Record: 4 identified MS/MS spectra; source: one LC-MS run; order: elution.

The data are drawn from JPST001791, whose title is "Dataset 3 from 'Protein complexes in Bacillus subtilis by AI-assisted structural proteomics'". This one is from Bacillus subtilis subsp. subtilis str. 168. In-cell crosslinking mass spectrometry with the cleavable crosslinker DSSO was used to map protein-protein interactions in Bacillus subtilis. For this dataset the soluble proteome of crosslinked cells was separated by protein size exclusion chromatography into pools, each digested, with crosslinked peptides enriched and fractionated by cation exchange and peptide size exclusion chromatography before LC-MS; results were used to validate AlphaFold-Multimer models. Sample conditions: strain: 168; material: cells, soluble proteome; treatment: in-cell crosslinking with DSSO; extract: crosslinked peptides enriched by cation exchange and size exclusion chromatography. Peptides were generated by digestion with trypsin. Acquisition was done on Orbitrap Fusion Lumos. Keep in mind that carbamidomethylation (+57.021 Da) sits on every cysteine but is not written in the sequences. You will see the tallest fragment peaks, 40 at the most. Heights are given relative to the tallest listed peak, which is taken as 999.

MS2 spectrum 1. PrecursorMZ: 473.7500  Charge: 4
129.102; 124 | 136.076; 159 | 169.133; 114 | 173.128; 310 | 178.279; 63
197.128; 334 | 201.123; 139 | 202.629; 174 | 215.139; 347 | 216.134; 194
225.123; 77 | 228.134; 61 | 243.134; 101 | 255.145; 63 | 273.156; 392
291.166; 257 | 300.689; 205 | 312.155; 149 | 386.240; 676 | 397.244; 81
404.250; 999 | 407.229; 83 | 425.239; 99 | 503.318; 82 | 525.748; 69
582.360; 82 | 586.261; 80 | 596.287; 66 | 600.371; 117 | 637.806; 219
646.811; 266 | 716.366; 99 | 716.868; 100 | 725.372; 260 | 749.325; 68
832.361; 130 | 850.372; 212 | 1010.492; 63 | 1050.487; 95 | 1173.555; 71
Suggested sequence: EISLGYEHVYTPVLGSK (confidence 90%)
Mods: none; Precursor error: -1.0 ppm; Protein's organism: Bacillus subtilis; Measured neutral mass: 1890.971 Da; Order not fixed by the main ion series: E1-I2, S3-L4, G5-Y10, G15-K17
What each peak is:
129.102; 124 [y1-H2O] | 136.076; 159 [imm(Y)] | 169.133; 114 [internal PV-CO] | 173.128; 310 [internal IS-CO] | 178.279; 63 [unknown]
197.128; 334 [internal PV] | 201.123; 139 [internal IS] | 202.629; 174 [y4^2+] | 215.139; 347 [a2] | 216.134; 194 [y2-H2O]
225.123; 77 [b2-H2O] | 228.134; 61 [unknown] | 243.134; 101 [b2] | 255.145; 63 [unknown] | 273.156; 392 [y3-H2O]
291.166; 257 [y3] | 300.689; 205 [y6^2+] | 312.155; 149 [b3-H2O] | 386.240; 676 [y4-H2O] | 397.244; 81 [unknown]
404.250; 999 [y4] | 407.229; 83 [unknown] | 425.239; 99 [b4-H2O] | 503.318; 82 [y5] | 525.748; 69 [unknown]
582.360; 82 [y6-H2O] | 586.261; 80 [unknown] | 596.287; 66 [b10^2+] | 600.371; 117 [y6] | 637.806; 219 [b11-H2O^2+]
646.811; 266 [b11^2+] | 716.366; 99 [y13-H2O^2+] | 716.868; 100 [y13-H2O^2+ isotope] | 725.372; 260 [y13^2+] | 749.325; 68 [unknown]
832.361; 130 [unknown] | 850.372; 212 [unknown] | 1010.492; 63 [b9-H2O] | 1050.487; 95 [unknown] | 1173.555; 71 [b10-H2O]

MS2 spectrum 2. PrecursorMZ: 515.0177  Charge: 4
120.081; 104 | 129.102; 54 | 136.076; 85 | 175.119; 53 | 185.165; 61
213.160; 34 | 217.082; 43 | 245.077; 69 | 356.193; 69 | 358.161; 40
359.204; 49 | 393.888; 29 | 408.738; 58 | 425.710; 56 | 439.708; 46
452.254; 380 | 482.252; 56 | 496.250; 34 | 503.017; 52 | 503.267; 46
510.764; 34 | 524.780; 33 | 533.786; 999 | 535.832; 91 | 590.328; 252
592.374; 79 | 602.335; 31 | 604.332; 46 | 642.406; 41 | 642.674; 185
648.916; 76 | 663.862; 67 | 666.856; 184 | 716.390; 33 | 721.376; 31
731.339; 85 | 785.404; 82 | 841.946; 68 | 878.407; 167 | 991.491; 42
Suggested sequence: MDKIGADFLYSVGTLRDR (confidence 99%)
Mods: none; Precursor error: +0.3 ppm; Protein's organism: Bacillus subtilis; Measured neutral mass: 2056.042 Da; Order not fixed by the main ion series: G5-A6, G13-D17
What each peak is:
120.081; 104 [imm(F)] | 129.102; 54 [unknown] | 136.076; 85 [imm(Y)] | 175.119; 53 [y1] | 185.165; 61 [unknown]
213.160; 34 [unknown] | 217.082; 43 [unknown] | 245.077; 69 [unknown] | 356.193; 69 [y9^3+] | 358.161; 40 [unknown]
359.204; 49 [y6^2+] | 393.888; 29 [y10^3+] | 408.738; 58 [y7^2+] | 425.710; 56 [unknown] | 439.708; 46 [b8^2+]
452.254; 380 [y8^2+] | 482.252; 56 [unknown] | 496.250; 34 [b9^2+] | 503.017; 52 [unknown] | 503.267; 46 [unknown]
510.764; 34 [prec-NH3^4+] | 524.780; 33 [y9-H2O^2+] | 533.786; 999 [y9^2+] | 535.832; 91 [unknown] | 590.328; 252 [y10^2+]
592.374; 79 [unknown] | 602.335; 31 [unknown] | 604.332; 46 [y16^3+] | 642.406; 41 [unknown] | 642.674; 185 [y17^3+]
648.916; 76 [unknown] | 663.862; 67 [y11^2+] | 666.856; 184 [unknown] | 716.390; 33 [unknown] | 721.376; 31 [y12^2+]
731.339; 85 [b7] | 785.404; 82 [y14^2+] | 841.946; 68 [y15^2+] | 878.407; 167 [b8] | 991.491; 42 [b9]

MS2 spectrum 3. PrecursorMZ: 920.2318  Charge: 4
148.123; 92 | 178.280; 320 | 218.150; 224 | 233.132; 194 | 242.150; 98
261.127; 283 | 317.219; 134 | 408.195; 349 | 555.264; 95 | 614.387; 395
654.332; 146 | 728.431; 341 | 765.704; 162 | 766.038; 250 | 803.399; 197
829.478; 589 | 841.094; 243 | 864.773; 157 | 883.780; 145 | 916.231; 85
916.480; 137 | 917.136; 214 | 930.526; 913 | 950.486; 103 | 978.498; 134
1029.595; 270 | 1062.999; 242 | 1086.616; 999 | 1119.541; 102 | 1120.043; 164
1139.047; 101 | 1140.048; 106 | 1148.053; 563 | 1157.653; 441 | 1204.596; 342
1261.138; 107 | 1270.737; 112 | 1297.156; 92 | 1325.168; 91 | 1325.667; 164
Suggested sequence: M[Oxidation]LFFVDTANIDEIREANELGILAGVTTNPSLVAK (confidence 99%)
Mods: oxidation on M1; Precursor error: -1.1 ppm; Protein's organism: Bacillus subtilis; Measured neutral mass: 3676.898 Da; Order not fixed by the main ion series: M1-L2, D6-E18, P29-L31, A33-K34
What each peak is:
148.123; 92 [unknown] | 178.280; 320 [unknown] | 218.150; 224 [y2] | 233.132; 194 [a2] | 242.150; 98 [internal LAG]
261.127; 283 [b2] | 317.219; 134 [y3] | 408.195; 349 [b3] | 555.264; 95 [b4] | 614.387; 395 [y6]
654.332; 146 [b5] | 728.431; 341 [y7] | 765.704; 162 [unknown] | 766.038; 250 [unknown] | 803.399; 197 [unknown]
829.478; 589 [y8] | 841.094; 243 [unknown] | 864.773; 157 [unknown] | 883.780; 145 [unknown] | 916.231; 85 [unknown]
916.480; 137 [unknown] | 917.136; 214 [unknown] | 930.526; 913 [y9] | 950.486; 103 [unknown] | 978.498; 134 [unknown]
1029.595; 270 [y10] | 1062.999; 242 [b18^2+] | 1086.616; 999 [y11] | 1119.541; 102 [b19^2+] | 1120.043; 164 [b19^2+ isotope]
1139.047; 101 [b20-H2O^2+] | 1140.048; 106 [unknown] | 1148.053; 563 [b20^2+] | 1157.653; 441 [y12] | 1204.596; 342 [b21^2+]
1261.138; 107 [b22^2+] | 1270.737; 112 [y13] | 1297.156; 92 [unknown] | 1325.168; 91 [b24^2+] | 1325.667; 164 [b24^2+ isotope]

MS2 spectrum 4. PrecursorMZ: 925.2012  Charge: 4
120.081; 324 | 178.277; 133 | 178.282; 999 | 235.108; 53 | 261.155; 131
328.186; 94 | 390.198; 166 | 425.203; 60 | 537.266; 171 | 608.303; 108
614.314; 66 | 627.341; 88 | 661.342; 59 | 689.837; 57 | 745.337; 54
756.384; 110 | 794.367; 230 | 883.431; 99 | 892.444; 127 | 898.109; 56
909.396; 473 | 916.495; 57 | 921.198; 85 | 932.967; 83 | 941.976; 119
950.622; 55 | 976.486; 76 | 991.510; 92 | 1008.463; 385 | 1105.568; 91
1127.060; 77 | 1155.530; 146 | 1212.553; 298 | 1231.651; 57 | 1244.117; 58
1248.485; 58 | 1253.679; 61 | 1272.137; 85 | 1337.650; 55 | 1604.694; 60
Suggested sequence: QAELVVKEEGAVEEGNTVVLDFEGFVDGEAFEGGK (confidence 90%)
Mods: none; Precursor error: +2.0 ppm; Protein's organism: Bacillus subtilis; Measured neutral mass: 3696.776 Da; Order not fixed by the main ion series: Q1-V12, G15-T17, L20-D21, F22-E23, G28-E29, G33-K35
What each peak is:
120.081; 324 [imm(F)] | 178.277; 133 [unknown] | 178.282; 999 [unknown] | 235.108; 53 [unknown] | 261.155; 131 [y3]
328.186; 94 [internal VLD] | 390.198; 166 [y4] | 425.203; 60 [b4-NH3] | 537.266; 171 [y5] | 608.303; 108 [y6]
614.314; 66 [unknown] | 627.341; 88 [b12^2+] | 661.342; 59 [unknown] | 689.837; 57 [unknown] | 745.337; 54 [unknown]
756.384; 110 [b14^2+] | 794.367; 230 [y8] | 883.431; 99 [b17-H2O^2+] | 892.444; 127 [b17^2+] | 898.109; 56 [unknown]
909.396; 473 [y9] | 916.495; 57 [unknown] | 921.198; 85 [unknown] | 932.967; 83 [b18-H2O^2+] | 941.976; 119 [b18^2+]
950.622; 55 [unknown] | 976.486; 76 [unknown] | 991.510; 92 [b19^2+] | 1008.463; 385 [y10] | 1105.568; 91 [b21^2+]
1127.060; 77 [unknown] | 1155.530; 146 [y11] | 1212.553; 298 [y12] | 1231.651; 57 [unknown] | 1244.117; 58 [unknown]
1248.485; 58 [unknown] | 1253.679; 61 [b12] | 1272.137; 85 [b24^2+] | 1337.650; 55 [unknown] | 1604.694; 60 [unknown]